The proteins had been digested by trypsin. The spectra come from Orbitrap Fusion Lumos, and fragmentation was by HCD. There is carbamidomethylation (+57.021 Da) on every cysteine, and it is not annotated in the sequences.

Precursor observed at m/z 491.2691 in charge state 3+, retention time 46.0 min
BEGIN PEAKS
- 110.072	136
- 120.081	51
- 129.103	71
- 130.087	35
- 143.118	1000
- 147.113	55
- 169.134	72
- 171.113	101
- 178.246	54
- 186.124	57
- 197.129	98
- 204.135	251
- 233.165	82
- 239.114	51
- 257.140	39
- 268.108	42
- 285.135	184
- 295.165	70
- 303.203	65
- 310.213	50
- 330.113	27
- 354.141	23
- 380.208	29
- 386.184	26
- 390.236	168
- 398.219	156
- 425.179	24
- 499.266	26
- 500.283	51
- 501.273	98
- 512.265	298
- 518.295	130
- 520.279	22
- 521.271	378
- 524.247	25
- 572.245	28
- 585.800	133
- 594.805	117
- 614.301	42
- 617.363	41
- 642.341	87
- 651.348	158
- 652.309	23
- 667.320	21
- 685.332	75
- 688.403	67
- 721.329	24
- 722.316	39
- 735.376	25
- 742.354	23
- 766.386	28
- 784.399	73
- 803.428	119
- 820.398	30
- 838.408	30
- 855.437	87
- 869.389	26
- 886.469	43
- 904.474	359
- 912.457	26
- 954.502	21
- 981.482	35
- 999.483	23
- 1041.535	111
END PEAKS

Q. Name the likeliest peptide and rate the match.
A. GIIFHTDAVQSVGK, high

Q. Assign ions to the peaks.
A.
- 110.072: immonium H
- 120.081: immonium F
- 129.103: y1-H2O
- 130.087: y1-NH3
- 143.118: a2
- 147.113: y1
- 171.113: b2
- 186.124: y2-H2O
- 204.135: y2
- 239.114: int HT
- 257.140: int FH-CO
- 285.135: int FH
- 303.203: y3
- 354.141: int HTD
- 386.184: int FHT
- 390.236: y4
- 398.219: int IFH
- 425.179: int HTDA
- 499.266: int IFHT
- 500.283: y5-H2O
- 512.265: y10-H2O^2+
- 518.295: y5
- 521.271: y10^2+
- 585.800: y11-H2O^2+
- 594.805: y11^2+
- 617.363: y6
- 642.341: y12-H2O^2+
- 651.348: y12^2+
- 688.403: y7
- 766.386: b7-H2O
- 784.399: b7
- 803.428: y8
- 855.437: b8
- 886.469: y9-H2O
- 904.474: y9
- 954.502: b9
- 1041.535: y10

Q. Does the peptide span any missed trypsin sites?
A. No.

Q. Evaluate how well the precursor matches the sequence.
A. The error is +1.6 ppm, given a calculated m/z of 491.2683.